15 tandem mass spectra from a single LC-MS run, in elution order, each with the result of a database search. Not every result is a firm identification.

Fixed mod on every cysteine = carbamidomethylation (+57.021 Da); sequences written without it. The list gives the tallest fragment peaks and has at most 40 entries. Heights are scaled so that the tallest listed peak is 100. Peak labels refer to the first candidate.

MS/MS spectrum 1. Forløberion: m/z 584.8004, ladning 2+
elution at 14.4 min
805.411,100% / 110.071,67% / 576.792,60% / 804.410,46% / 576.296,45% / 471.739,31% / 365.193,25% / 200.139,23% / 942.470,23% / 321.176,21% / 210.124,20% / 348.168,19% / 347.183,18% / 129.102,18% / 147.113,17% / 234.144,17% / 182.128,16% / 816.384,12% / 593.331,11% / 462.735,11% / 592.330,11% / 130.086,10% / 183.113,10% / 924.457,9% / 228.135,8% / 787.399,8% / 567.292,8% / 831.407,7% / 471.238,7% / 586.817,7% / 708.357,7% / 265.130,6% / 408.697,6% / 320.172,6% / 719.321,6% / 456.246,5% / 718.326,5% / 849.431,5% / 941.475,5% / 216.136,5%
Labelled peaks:
147.11,y1
234.14,y2
321.18,y3
592.33,y6
804.41,y8
941.48,y9
471.24,y9^2
228.14,b2
365.19,b3
129.10,y1-H2O
130.09,y1-NH3
216.14,y2-H2O
210.12,b2-H2O
347.18,b3-H2O
348.17,b3-NH3
831.41,b8-NH3
200.14,a2
110.07,immonium H
Peptide call: QVHPDTGISSK
Confidence: firm
Modified residues: none
Explained intensity: 47%
Bonds covered: 6 of 10

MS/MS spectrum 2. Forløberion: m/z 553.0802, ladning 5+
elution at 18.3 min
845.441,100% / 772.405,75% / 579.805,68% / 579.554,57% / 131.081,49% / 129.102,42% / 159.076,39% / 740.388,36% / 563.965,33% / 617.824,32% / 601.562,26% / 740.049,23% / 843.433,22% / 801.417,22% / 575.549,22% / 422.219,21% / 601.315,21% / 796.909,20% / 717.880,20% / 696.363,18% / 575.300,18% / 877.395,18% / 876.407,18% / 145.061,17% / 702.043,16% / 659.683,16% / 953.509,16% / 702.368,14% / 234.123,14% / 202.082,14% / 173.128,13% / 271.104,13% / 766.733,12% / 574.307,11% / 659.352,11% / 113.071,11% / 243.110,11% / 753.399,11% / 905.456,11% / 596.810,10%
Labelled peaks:
574.31,y10^2
617.82,y11^2
717.88,y13^2
753.40,y14^2
796.91,y15^2
845.44,y16^2
563.97,y16^3
659.35,y19^3
702.04,y20^3
740.05,y21^3
772.41,y22^3
801.42,y23^3
159.08,b2
131.08,a2
145.06,internal SG
202.08,internal SGG
243.11,internal NQ
659.68,y19^3+i
740.39,y21^3+i
Peptide call: ASGGSSPNQASKPSASLSSHNRPPVQGR
Confidence: good
Modified residues: none
Explained intensity: 55%
Bonds covered: 12 of 27
Protein: Synapsin-3 (Syn3, Q8JZP2)
Taxon: Mus musculus

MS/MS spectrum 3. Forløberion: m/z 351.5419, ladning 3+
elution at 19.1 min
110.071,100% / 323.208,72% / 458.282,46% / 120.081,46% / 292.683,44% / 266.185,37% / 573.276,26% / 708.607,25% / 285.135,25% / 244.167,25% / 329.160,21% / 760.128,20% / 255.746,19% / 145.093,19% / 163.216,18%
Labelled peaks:
292.68,y5^2
458.28,y8^2
285.14,b2
110.07,immonium H
120.08,immonium F
Peptide call: HFLAPGVRR
Confidence: good
Modified residues: none
Explained intensity: 48%
Bonds covered: 3 of 8

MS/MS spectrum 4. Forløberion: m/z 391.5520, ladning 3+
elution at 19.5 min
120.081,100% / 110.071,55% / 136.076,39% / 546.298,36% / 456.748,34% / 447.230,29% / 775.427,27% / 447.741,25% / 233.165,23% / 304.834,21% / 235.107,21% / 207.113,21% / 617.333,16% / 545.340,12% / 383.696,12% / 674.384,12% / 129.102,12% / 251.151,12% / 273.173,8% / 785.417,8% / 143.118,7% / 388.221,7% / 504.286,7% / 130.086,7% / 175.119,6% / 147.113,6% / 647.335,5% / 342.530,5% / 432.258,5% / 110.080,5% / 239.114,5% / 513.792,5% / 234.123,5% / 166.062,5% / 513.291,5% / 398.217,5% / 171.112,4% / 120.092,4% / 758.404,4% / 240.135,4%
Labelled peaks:
147.11,y1
432.26,y3
545.34,y4
273.17,y4^2
674.38,y5
775.43,y6
388.22,y6^2
456.75,y7^2
304.83,y7^3
513.29,y8^2
342.53,y8^3
398.22,b3
129.10,y1-H2O
130.09,y1-NH3
758.40,y6-NH3
447.74,y7-H2O^2
504.29,y8-H2O^2
233.17,a2
239.11,internal HT
251.15,internal LH
110.07,immonium H
120.08,immonium F
513.79,y8^2+i
Peptide call: FLHTEIREK
Confidence: firm
Modified residues: none
Explained intensity: 64%
Bonds covered: 7 of 8

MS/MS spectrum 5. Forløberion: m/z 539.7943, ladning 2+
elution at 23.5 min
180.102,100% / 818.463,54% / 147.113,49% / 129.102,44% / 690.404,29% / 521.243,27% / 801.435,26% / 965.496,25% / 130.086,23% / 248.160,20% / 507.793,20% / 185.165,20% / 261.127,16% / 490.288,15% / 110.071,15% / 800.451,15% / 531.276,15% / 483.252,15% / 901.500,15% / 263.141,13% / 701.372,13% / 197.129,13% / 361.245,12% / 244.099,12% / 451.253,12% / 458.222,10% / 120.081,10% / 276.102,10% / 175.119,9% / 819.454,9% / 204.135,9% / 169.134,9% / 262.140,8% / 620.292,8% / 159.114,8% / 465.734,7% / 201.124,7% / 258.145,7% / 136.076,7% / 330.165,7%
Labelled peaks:
147.11,y1
248.16,y2
361.25,y3
490.29,y4
690.40,y6
818.46,y7
965.50,y8
483.25,y8^2
261.13,b2
129.10,y1-H2O
130.09,y1-NH3
800.45,y7-H2O
801.44,y7-NH3
901.50,y8-CH4SO
451.25,y8-CH4SO^2
197.13,b2-CH4SO
507.79,precursor-CH4SO^2
531.28,precursor-NH3^2
201.12,internal TV
276.10,internal M[Oxidation]Q
330.17,internal TVE
458.22,internal QTVE
Peptide call: IM[Oxidation]QTVEITK
Confidence: firm
Modified residues: oxidation on M2
Explained intensity: 61%
Bonds covered: 7 of 8

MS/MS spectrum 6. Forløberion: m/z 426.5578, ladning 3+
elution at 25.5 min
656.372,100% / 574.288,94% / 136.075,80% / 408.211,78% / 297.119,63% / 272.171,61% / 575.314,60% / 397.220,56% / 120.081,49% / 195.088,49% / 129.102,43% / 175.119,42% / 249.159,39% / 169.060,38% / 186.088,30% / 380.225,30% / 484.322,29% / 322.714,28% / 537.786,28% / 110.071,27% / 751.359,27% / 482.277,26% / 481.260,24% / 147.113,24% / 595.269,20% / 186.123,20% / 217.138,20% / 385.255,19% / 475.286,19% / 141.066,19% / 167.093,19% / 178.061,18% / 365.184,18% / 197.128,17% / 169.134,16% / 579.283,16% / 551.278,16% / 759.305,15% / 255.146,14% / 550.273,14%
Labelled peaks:
175.12,y1
272.17,y2
385.26,y3
484.32,y4
656.37,y6
397.22,y7^2
482.28,y9^2
255.15,y2-NH3
537.79,y10-NH3^2
169.06,b2-H2O
297.12,b3-H2O
110.07,immonium H
Peptide call: EGQLGHGDVLPR
Confidence: firm
Modified residues: none
Explained intensity: 36%
Bonds covered: 7 of 11

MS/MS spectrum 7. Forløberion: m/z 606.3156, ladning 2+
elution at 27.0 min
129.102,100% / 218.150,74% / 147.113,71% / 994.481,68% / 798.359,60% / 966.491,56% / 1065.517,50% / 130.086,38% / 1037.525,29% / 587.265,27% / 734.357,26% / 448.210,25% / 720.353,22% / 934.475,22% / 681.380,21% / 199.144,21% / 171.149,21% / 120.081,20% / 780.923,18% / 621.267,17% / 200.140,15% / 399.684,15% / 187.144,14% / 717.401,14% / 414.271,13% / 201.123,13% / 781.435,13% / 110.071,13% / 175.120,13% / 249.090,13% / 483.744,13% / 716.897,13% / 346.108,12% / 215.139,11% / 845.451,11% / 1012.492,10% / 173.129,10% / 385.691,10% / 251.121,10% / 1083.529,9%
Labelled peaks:
147.11,y1
218.15,y2
414.27,y4
798.36,b6
399.68,b6^2
448.21,b7^2
994.48,b8
1065.52,b9
129.10,y1-H2O
130.09,y1-NH3
200.14,y2-H2O
201.12,y2-NH3
251.12,a2
966.49,a8
1037.53,a9
120.08,immonium F
Peptide call: FMERYAPVAK
Confidence: good
Modified residues: none
Explained intensity: 64%
Bonds covered: 4 of 9

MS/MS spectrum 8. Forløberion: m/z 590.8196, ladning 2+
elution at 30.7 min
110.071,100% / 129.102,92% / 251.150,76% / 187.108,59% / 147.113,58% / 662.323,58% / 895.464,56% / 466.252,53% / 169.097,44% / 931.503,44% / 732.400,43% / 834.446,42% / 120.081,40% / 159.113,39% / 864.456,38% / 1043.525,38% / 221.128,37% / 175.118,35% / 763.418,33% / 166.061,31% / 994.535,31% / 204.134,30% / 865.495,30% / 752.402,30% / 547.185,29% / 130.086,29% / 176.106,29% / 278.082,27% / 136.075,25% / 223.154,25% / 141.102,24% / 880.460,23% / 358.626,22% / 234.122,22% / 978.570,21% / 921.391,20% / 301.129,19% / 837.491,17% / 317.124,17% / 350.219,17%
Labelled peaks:
175.12,y1
732.40,y7
895.46,y8
994.54,y9
187.11,b2
169.10,b2-H2O
159.11,a2
136.08,immonium Y
Peptide call: SVVYSQAITGR
Confidence: good
Modified residues: none
Explained intensity: 22%
Bonds covered: 4 of 10
Protein: Versican core protein (Vcan, Q62059)
Taxon: Mus musculus

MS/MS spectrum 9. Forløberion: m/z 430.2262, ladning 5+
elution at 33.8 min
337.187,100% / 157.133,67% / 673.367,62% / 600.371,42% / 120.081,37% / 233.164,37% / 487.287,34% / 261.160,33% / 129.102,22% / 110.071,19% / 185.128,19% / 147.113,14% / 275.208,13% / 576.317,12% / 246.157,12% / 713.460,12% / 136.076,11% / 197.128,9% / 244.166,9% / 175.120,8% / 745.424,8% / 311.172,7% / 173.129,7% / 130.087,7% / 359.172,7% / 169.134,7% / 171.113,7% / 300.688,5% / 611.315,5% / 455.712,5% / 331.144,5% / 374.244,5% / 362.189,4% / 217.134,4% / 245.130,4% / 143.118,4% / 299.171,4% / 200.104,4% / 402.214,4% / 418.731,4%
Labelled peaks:
175.12,y1
246.16,y2
576.32,y12^2
362.19,b6^2
418.73,b7^2
110.07,immonium H
Peptide call: RINMAHLCIAGSHAVNGVAR
Confidence: good
Modified residues: only the fixed ones
Explained intensity: 9%
Bonds covered: 5 of 19

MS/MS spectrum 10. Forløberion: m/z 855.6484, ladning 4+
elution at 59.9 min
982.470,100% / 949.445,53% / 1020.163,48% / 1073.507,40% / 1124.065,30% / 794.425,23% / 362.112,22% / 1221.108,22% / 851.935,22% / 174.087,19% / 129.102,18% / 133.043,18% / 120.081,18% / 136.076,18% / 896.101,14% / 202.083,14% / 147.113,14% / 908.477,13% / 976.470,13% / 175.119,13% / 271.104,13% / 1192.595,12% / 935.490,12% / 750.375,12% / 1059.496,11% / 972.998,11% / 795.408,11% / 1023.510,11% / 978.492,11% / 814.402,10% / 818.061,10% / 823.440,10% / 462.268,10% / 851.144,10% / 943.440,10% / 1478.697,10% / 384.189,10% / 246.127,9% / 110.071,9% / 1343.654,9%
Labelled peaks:
175.12,y1
794.43,y13^2
851.94,y14^2
908.48,y15^2
973.00,y16^2
1124.07,y19^2
1192.60,y20^2
795.41,y20^3
1221.11,y21^2
814.40,y21^3
1343.65,y23^2
896.10,y23^3
949.45,y24^3
982.47,y25^3
1020.16,y26^3
1073.51,y27^3
202.08,b2
362.11,b3
174.09,a2
851.14,precursor-H2O^4
110.07,immonium H
133.04,immonium C(cam)
Peptide call: NSCIVCNMGHSNTEIDVTSLRTPELTWER
Confidence: firm
Modified residues: only the fixed ones
Explained intensity: 70%
Bonds covered: 13 of 28
Protein: S-adenosylhomocysteine hydrolase-like protein 1 (AHCYL1, O43865)
Taxon: Homo sapiens

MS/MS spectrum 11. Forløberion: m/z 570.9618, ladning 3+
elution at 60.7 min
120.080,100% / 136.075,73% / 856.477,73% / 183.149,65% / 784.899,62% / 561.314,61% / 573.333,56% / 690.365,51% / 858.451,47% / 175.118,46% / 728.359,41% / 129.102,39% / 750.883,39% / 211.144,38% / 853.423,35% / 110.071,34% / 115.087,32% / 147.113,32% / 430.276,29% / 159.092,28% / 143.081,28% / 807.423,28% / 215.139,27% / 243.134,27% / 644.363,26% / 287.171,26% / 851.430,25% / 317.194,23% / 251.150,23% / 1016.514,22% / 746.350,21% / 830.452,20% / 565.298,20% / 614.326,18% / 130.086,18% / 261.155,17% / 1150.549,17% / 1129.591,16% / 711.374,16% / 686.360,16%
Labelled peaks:
175.12,y1
317.19,y3
430.28,y4
561.31,y5
690.37,y6
853.42,y7
728.36,y12^2
784.90,y13^2
143.08,b2
614.33,b6
711.37,b7
858.45,b8
1150.55,b10
115.09,a2
830.45,a8
120.08,immonium F
136.08,immonium Y
Peptide call: AAISRDPFYEMLAAR
Confidence: good
Modified residues: none
Explained intensity: 49%
Bonds covered: 10 of 14

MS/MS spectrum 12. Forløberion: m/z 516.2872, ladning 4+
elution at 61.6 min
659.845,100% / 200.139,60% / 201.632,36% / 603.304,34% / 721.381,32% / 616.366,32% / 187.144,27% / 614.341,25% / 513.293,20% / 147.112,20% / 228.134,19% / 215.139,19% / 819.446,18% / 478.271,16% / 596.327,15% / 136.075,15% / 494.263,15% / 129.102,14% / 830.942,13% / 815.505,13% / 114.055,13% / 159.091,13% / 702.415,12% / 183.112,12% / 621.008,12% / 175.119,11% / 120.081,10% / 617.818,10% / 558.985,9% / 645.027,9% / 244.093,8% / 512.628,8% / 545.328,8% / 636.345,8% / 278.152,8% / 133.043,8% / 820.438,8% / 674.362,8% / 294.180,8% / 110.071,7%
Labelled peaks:
175.12,y1
201.63,y3^2
512.63,y13^3
114.06,b1
721.38,b6
617.82,b10^2
674.36,b11^2
830.94,b14^2
513.29,y4-H2O
159.09,immonium W
Peptide call: [Acetyl]-AAWRPPRVEELLAEARR
Confidence: good
Modified residues: acetylation on the N-terminus
Explained intensity: 22%
Bonds covered: 7 of 16
Protein: Galactokinase (Galk1, Q9R0N0)
Taxon: Mus musculus

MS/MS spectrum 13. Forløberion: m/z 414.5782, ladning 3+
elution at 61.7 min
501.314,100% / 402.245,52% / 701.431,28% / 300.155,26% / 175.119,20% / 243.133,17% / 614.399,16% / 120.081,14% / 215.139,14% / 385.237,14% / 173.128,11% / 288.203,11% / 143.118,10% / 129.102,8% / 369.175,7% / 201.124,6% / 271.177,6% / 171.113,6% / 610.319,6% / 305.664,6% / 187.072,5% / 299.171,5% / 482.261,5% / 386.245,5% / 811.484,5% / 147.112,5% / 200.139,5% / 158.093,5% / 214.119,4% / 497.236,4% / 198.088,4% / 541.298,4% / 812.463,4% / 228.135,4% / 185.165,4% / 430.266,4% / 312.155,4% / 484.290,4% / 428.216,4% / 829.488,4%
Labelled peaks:
175.12,y1
288.20,y2
402.25,y3
501.31,y4
614.40,y5
701.43,y6
829.49,y7
243.13,b2
300.16,b3
541.30,b5
158.09,y1-NH3
271.18,y2-NH3
484.29,y4-NH3
811.48,y7-H2O
812.46,y7-NH3
610.32,b6-H2O
215.14,a2
143.12,internal GL-CO
171.11,internal GL
173.13,internal SL-CO
187.07,internal EG
200.14,internal NL-CO
201.12,internal SL
214.12,internal VN
228.14,internal NL
299.17,internal GLQ
428.22,internal EGLQ
Peptide call: IEGLQSLVNLR
Confidence: firm
Modified residues: none
Explained intensity: 82%
Bonds covered: 9 of 10
Protein: Protein phosphatase 1 regulatory subunit 7 (Ppp1r7, Q3UM45)
Taxon: Mus musculus

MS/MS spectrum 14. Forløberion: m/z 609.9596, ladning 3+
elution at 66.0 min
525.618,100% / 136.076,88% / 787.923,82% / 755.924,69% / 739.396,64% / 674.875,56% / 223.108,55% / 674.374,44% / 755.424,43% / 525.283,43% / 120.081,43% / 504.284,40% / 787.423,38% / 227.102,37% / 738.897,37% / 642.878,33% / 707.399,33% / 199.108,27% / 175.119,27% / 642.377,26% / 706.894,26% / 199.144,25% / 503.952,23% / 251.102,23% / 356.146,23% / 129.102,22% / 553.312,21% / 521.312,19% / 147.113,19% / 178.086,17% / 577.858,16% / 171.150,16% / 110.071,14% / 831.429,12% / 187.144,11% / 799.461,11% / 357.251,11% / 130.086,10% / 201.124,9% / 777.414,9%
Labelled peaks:
147.11,y1
357.25,y3
777.41,y7
129.10,y1-H2O
130.09,y1-NH3
120.08,immonium F
Peptide call: QSTQVMAASM[Oxidation]SAFDPLK
Confidence: speculative
Also possible: QSTQVM[Oxidation]AASMSAFDPLK [speculative]
The peaks do not settle the modification site.

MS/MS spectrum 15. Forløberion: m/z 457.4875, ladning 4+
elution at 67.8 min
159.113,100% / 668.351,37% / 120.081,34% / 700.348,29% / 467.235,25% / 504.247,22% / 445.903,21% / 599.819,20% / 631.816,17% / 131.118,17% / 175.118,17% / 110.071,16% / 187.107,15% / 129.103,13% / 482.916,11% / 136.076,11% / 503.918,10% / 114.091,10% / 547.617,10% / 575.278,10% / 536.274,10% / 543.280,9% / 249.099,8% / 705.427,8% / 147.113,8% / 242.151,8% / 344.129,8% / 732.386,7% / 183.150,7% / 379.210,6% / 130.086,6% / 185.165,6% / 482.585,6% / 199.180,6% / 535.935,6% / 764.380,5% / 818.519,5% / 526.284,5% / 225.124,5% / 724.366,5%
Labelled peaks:
175.12,y1
575.28,y8^2
631.82,y9^2
700.35,y10^2
467.24,y10^3
764.38,y11^2
547.62,y12^3
187.11,b2
543.28,y8-CH4SO^2
599.82,y9-CH4SO^2
668.35,y10-CH4SO^2
159.11,a2
242.15,internal LQ
379.21,internal LQH
110.07,immonium H
Peptide call: SVLQHLEM[Oxidation]ELNRWR
Confidence: good
Modified residues: oxidation on M8
Explained intensity: 56%
Bonds covered: 6 of 13

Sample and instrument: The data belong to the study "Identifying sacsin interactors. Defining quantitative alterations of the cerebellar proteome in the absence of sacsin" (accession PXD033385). Species in the dataset: Homo sapiens and Mus musculus. Mouse cerebellum lysed in 8 M urea, in-solution trypsin digestion, label-free nLC-ESI-MS/MS on Orbitrap Exploris 480; sacsin immunoprecipitation eluates from differentiated SH-SY5Y cells analysed on Q Exactive HF. Experimental condition: strain: C57BL/6; material: cerebellum; genotype: wild type; extract: whole tissue lysate (8 M urea); method: Orbitrap Exploris 480. The proteins had been digested by trypsin. Ions fragmented via HCD.